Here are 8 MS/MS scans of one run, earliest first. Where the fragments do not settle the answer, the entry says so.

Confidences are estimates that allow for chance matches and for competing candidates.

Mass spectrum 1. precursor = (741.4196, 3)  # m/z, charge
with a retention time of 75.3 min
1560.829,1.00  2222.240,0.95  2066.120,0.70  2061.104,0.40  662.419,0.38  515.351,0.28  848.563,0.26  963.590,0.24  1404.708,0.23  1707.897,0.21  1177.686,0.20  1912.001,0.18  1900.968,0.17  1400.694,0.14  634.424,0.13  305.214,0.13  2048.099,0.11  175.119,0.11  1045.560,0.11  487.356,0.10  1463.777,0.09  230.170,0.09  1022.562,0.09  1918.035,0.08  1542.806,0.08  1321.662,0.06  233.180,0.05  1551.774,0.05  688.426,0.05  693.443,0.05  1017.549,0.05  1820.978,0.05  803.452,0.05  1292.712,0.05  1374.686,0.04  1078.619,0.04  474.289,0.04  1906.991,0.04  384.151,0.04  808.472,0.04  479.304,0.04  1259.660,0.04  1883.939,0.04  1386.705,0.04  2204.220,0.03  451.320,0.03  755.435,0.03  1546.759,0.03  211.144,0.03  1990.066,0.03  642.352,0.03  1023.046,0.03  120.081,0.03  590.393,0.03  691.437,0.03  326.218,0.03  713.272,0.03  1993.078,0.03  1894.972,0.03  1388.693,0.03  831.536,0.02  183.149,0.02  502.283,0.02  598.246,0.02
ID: (tmtpro)-PLFPGNDVDDQLK(tmtpro)R (99%)
Error: +0.8 ppm
Share of listed intensity explained: 59%
Observed mass: 2221.237 Da
Peak annotations: 120.081 [immonium F] | 175.119 [y1+] | 305.214 [intact tag] | 384.151 [internal-PGND] | 487.356 [a2+] | 515.351 [b2+] | 590.393 [y2-NH3+] | 598.246 [internal-PGNDVD] | 634.424 [a3+] | 662.419 [b3+] | 831.536 [y4-NH3+] | 848.563 [y4+] | 963.590 [y5+] | 1045.560 [b7+] | 1078.619 [y6+] | 1177.686 [y7+] | 1259.660 [b9+] | 1292.712 [y8+] | 1374.686 [b10+] | 1463.777 [y10+] | 1542.806 [y11-H2O+] | 1560.829 [y11+] | 1707.897 [y12+] | 1820.978 [y13+] | 2222.240 [p+]

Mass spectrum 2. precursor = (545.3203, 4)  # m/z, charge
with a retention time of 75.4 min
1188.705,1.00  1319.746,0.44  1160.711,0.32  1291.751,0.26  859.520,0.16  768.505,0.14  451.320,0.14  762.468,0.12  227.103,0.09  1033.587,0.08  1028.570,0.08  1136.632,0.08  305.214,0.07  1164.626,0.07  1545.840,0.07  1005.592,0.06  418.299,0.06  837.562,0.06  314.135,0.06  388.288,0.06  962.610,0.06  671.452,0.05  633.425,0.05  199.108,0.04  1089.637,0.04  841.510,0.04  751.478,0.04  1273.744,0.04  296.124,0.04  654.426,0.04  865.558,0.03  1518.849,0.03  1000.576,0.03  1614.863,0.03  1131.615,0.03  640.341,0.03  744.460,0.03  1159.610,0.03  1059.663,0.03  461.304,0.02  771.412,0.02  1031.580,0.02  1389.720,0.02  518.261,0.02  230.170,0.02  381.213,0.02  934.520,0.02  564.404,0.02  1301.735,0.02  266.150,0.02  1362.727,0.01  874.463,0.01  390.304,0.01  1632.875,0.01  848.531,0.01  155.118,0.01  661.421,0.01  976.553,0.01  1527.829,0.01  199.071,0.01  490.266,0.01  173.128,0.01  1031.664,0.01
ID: (tmtpro)-LPRPPPPEMPES(-h2o)LK(tmtpro) (85%)
Error: -0.3 ppm
Share of listed intensity explained: 79%
Observed mass: 2177.252 Da
Peak annotations: 199.071 [internal-ES(-h2o)] | 199.108 [internal-PE-CO] | 227.103 [internal-PE] | 296.124 [internal-PES(-h2o)] | 305.214 [intact tag] | 390.304 [a1+] | 418.299 [b1+] | 451.320 [y1+] | 518.261 [internal-PPPPE] | 564.404 [y2+] | 633.425 [y3+] | 654.426 [b3-NH3+] | 671.452 [b3+] | 744.460 [y4-H2O+] | 751.478 [b4-NH3+] | 762.468 [y4+] | 768.505 [b4+] | 837.562 [a5+] | 841.510 [y5-H2O+] | 848.531 [b5-NH3+] | 859.520 [y5+] | 865.558 [b5+] | 962.610 [b6+] | 1031.664 [a7+] | 1059.663 [b7+] | 1089.637 [p++] | 1160.711 [a8+] | 1188.705 [b8+] | 1291.751 [a9+] | 1301.735 [b9-H2O+] | 1319.746 [b9+] | 1527.829 [b11-H2O+] | 1545.840 [b11+] | 1614.863 [b12+]

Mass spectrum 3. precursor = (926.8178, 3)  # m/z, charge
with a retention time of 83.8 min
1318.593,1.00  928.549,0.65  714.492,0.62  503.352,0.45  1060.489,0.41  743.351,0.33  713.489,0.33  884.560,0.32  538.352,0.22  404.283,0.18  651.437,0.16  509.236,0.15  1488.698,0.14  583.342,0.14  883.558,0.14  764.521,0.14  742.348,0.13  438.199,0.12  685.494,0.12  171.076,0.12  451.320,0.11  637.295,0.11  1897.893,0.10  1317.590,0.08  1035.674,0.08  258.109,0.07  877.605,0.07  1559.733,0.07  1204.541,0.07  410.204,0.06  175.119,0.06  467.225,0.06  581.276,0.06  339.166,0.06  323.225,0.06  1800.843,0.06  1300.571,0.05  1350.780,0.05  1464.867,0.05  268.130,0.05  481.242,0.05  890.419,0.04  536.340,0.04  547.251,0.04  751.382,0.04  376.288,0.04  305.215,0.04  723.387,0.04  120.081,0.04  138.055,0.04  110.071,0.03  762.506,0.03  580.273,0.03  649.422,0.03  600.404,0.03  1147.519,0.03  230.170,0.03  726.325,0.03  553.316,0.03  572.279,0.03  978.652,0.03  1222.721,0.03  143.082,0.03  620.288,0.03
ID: (tmtpro)-VVPLP(ox)GPP(ox)GAAGLP(ox)GSP(ox)GFP(ox)GPQGDR (15%); or (tmtpro)-VVPLP(ox)GP(ox)P(ox)GAAGLP(ox)GSPGFP(ox)GPQGDR (10%); or (tmtpro)-VVPLP(ox)GP(ox)P(ox)GAAGLPGSP(ox)GFP(ox)GPQGDR (10%)
Observed mass: 2777.432 Da
Peak annotations for the first candidate: 120.081 [immonium F] | 175.119 [y1+] | 305.215 [intact tag] | 376.288 [a1+] | 404.283 [b1+] | 503.352 [b2+] | 572.279 [y5+] | 600.404 [b3+] | 685.494 [a4+] | 713.489 [b4+] | 742.348 [y7+] | 883.558 [b6+]

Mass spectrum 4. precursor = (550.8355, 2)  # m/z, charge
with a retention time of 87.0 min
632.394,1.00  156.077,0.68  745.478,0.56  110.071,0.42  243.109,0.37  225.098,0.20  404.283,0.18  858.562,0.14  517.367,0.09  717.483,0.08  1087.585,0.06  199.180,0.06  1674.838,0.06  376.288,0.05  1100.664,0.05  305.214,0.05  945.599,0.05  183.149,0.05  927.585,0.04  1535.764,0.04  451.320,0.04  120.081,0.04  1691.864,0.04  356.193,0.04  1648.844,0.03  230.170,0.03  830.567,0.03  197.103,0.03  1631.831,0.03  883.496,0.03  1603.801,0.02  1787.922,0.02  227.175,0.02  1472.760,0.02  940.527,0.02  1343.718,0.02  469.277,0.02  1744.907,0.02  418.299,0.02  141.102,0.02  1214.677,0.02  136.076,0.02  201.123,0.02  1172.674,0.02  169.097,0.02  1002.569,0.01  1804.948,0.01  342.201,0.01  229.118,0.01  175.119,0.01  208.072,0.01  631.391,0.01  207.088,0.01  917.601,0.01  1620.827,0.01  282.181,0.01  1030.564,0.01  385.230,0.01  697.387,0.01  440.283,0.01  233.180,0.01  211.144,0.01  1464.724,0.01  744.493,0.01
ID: (tmtpro)-VLDIISH (99%)
Error: +0.2 ppm
Share of listed intensity explained: 83%
Observed mass: 1099.656 Da
Peak annotations: 110.071 [immonium H] | 156.077 [y1+] | 199.180 [internal-II-CO] | 201.123 [internal-IS] | 225.098 [y2-H2O+] | 227.175 [internal-II] | 229.118 [internal-LD] | 243.109 [y2+] | 305.214 [intact tag] | 342.201 [internal-LDI] | 356.193 [y3+] | 376.288 [a1+] | 404.283 [b1+] | 469.277 [y4+] | 517.367 [b2+] | 632.394 [b3+] | 697.387 [y6+] | 717.483 [a4+] | 745.478 [b4+] | 830.567 [a5+] | 858.562 [b5+] | 917.601 [a6+] | 927.585 [b6-H2O+] | 945.599 [b6+] | 1100.664 [p+]

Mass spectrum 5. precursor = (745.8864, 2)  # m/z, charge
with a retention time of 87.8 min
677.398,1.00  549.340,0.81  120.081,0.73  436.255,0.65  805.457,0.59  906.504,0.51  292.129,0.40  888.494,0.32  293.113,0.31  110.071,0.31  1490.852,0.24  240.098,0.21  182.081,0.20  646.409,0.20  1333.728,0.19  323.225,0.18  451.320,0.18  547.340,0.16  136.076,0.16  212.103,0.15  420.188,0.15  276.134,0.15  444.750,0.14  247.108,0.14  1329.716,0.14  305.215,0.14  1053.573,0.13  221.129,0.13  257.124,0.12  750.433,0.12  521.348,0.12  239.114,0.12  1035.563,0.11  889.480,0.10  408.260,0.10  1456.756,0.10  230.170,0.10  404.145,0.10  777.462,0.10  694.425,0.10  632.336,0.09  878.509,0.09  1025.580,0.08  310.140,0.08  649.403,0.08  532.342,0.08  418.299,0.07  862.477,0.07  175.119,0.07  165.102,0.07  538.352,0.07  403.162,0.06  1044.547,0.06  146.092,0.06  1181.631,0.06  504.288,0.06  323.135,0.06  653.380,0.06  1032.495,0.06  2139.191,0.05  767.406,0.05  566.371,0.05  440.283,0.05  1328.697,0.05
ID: (tmtpro)-MIQQTFQQY (99%)
Error: +1.5 ppm
Share of listed intensity explained: 63%
Observed mass: 1489.758 Da
Peak annotations: 120.081 [immonium F] | 136.076 [immonium Y] | 182.081 [y1+] | 257.124 [internal-QQ] | 276.134 [internal-FQ] | 292.129 [y2-H2O+] | 293.113 [y2-NH3+] | 305.215 [intact tag] | 310.140 [y2+] | 408.260 [a1+] | 420.188 [y3-H2O+] | 436.255 [b1+] | 521.348 [a2+] | 549.340 [b2+] | 649.403 [a3+] | 677.398 [b3+] | 777.462 [a4+] | 805.457 [b4+] | 878.509 [a5+] | 888.494 [b5-H2O+] | 889.480 [b5-NH3+] | 906.504 [b5+] | 1025.580 [a6+] | 1035.563 [b6-H2O+] | 1053.573 [b6+] | 1181.631 [b7+]

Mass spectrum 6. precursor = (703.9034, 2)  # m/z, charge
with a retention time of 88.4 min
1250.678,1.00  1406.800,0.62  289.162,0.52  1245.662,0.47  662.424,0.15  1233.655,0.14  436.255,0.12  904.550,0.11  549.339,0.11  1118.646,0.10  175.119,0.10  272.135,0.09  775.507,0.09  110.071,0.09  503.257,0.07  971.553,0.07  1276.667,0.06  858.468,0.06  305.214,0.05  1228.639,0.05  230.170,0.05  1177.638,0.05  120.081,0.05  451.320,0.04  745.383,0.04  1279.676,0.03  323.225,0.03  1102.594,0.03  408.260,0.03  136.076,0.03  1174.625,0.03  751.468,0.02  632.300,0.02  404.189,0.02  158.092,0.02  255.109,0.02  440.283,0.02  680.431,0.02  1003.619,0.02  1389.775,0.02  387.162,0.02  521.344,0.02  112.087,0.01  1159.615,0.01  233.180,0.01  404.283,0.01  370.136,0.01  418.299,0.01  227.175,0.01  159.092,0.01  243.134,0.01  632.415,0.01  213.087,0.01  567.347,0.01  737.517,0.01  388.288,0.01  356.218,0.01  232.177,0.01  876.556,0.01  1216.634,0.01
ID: (tmtpro)-MILLEVN(deam)NR (99%)
Error: -0.1 ppm
Share of listed intensity explained: 50%
Observed mass: 1405.792 Da
Peak annotations: 112.087 [immonium R-NH3] | 158.092 [y1-NH3+] | 175.119 [y1+] | 272.135 [y2-NH3+] | 289.162 [y2+] | 305.214 [intact tag] | 356.218 [internal-LLE] | 387.162 [y3-NH3+] | 404.189 [y3+] | 408.260 [a1+] | 436.255 [b1+] | 503.257 [y4+] | 521.344 [a2+] | 549.339 [b2+] | 632.300 [y5+] | 662.424 [b3+] | 745.383 [y6+] | 775.507 [b4+] | 858.468 [y7+] | 876.556 [a5+] | 904.550 [b5+] | 971.553 [y8+] | 1003.619 [b6+] | 1118.646 [b7+] | 1406.800 [p+]

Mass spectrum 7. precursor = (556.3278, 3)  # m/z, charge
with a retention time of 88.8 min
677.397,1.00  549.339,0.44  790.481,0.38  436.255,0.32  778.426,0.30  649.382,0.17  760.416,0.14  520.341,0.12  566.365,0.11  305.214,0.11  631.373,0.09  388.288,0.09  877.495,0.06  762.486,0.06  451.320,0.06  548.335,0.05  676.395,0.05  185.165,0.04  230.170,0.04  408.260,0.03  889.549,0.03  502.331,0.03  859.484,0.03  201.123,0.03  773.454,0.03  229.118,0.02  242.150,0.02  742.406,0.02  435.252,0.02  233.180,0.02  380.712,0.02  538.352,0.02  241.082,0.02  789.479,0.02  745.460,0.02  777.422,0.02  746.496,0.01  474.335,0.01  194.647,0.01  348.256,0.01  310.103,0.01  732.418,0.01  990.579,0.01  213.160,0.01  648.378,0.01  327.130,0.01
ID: (tmtpro)-MLQLVEES(-h2o)K(tmtpro) (75%); or (tmtpro)-MLQLVEE(-h2o)SK(tmtpro) (10%)
Observed mass: 1665.962 Da
Peak annotations for the first candidate: 185.165 [internal-LV-CO] | 201.123 [internal-VE-CO] | 213.160 [internal-LV] | 229.118 [internal-VE] | 242.150 [internal-LQ] | 305.214 [intact tag] | 380.712 [y4-H2O++] | 408.260 [a1+] | 436.255 [b1+] | 451.320 [y1+] | 502.331 [y2-H2O+] | 520.341 [y2+] | 549.339 [b2+] | 631.373 [y3-H2O+] | 649.382 [y3+] | 677.397 [b3+] | 760.416 [y4-H2O+] | 762.486 [a4+] | 773.454 [b4-NH3+] | 778.426 [y4+] | 790.481 [b4+] | 859.484 [y5-H2O+] | 877.495 [y5+] | 889.549 [b5+] | 990.579 [y6+]

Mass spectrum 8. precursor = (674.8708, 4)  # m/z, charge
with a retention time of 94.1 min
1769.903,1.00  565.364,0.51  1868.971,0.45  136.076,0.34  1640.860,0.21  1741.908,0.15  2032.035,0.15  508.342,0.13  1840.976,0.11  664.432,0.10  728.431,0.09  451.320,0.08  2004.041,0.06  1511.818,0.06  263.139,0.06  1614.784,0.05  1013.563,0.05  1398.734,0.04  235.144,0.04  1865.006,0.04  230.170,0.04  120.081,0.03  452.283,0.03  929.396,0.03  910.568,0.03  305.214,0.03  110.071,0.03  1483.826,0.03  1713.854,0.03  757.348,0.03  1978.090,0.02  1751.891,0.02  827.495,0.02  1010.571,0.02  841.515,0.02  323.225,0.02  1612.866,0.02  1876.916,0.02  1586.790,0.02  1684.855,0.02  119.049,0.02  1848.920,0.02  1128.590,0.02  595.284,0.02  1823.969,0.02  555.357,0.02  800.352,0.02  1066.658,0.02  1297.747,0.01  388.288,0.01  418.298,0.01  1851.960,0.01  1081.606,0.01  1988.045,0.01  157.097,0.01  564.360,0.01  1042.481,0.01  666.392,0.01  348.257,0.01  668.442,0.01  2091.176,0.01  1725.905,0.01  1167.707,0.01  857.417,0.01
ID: (tmtpro)-FLYLGDDRNIEEVYVGGK(tmtpro) with an M+1 precursor (99%)
Share of listed intensity explained: 85%
Observed mass: 2695.454 Da (M+1 peak)
Peak annotations: 120.081 [immonium F] | 136.076 [immonium Y] | 157.097 [internal-VG] | 235.144 [internal-VY-CO] | 263.139 [internal-VY] | 305.214 [intact tag] | 451.320 [y1+] | 452.283 [b1+] | 508.342 [y2+] | 565.364 [b2+] | 664.432 [y4+] | 728.431 [b3+] | 827.495 [y5+] | 841.515 [b4+] | 1013.563 [b6+] | 1128.590 [b7+] | 1398.734 [b9+] | 1483.826 [a10+] | 1511.818 [b10+] | 1612.866 [a11+] | 1640.860 [b11+] | 1741.908 [a12+] | 1751.891 [b12-H2O+] | 1769.903 [b12+] | 1840.976 [a13+] | 1851.960 [b13-NH3+] | 1868.971 [b13+] | 2004.041 [a14+] | 2032.035 [b14+]

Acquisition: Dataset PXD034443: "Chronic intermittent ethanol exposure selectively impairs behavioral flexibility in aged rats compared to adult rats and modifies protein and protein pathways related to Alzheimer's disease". The sample material stems from Rattus norvegicus. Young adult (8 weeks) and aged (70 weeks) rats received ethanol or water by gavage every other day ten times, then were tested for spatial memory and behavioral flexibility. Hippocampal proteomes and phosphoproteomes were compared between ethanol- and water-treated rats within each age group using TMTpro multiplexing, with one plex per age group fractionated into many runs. Conditions of this sample: material: hippocampus; time: young adult (8 weeks old at start); tmt mix: ethanol gavage and water gavage rats; fraction: 7. Proteolysis: trypsin. Instrument: Q Exactive HF.